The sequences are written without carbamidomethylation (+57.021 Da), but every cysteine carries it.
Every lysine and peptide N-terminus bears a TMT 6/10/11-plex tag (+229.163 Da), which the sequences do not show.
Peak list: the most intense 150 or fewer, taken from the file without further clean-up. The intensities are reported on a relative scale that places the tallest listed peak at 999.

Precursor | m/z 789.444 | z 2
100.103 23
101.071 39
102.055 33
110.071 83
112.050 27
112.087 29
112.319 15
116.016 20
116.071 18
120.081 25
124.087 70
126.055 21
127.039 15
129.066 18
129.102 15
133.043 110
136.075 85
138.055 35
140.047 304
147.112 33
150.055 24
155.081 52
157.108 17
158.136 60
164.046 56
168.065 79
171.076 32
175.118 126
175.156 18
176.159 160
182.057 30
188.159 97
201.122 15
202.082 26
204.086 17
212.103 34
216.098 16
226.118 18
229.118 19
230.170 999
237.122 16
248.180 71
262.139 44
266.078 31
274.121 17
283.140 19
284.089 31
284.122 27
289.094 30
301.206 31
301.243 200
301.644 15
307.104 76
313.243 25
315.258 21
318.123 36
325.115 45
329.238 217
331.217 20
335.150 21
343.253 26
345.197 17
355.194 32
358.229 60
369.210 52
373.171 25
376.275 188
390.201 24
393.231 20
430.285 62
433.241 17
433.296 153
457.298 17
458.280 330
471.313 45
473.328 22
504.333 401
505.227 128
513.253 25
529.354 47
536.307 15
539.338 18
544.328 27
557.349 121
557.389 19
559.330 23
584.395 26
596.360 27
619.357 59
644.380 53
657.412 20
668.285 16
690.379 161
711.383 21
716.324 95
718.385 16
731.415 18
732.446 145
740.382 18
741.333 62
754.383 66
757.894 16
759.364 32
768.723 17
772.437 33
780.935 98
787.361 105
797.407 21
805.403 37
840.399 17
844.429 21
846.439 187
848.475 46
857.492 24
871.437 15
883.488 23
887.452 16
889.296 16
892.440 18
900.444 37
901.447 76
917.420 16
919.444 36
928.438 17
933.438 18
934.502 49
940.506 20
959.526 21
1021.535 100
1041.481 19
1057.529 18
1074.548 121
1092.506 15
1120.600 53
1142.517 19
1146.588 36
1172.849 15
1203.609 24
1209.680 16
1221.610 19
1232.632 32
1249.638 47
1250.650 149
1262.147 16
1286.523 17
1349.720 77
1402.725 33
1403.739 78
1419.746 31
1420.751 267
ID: VEVSSDLDAGK, 99%
Modified residues: only the fixed ones
Formula: C62[13C]8H118N14[15N]2O24
Backbone bonds with an ion: 10 of 10
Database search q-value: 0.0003
Neutral mass: 1576.873 Da
Peak identities:
376.275	y1+
433.296	y2+
504.333	y3+
619.357	y4+
732.446	y5+
934.502	y7+
1021.535	y8+
1120.600	y9+
1249.638	y10+
329.238	b1+
458.280	b2+
557.349	b3+
644.380	b4+
731.415	b5+
846.439	b6+
959.526	b7+
1074.548	b8+
539.338	b3-H2O+
301.243	a1+
430.285	a2+
529.354	a3+
780.935	p-NH3++
102.055	immonium E
230.170	tag ion

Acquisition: The sample derives from Nematostella vectensis. The study defines the extracellular matrix proteome (matrisome) of the sea anemone Nematostella vectensis and how it changes across life stages. Decellularized mesoglea from planula larvae (3 dpf), primary polyps (10 dpf) and adults was analysed in biological triplicates by TMT9plex quantitative proteomics with high pH fractionation. Sample conditions: material: decellularized mesoglea (extracellular matrix). For digestion, trypsin was used. What were the spectra measured on? Q Exactive.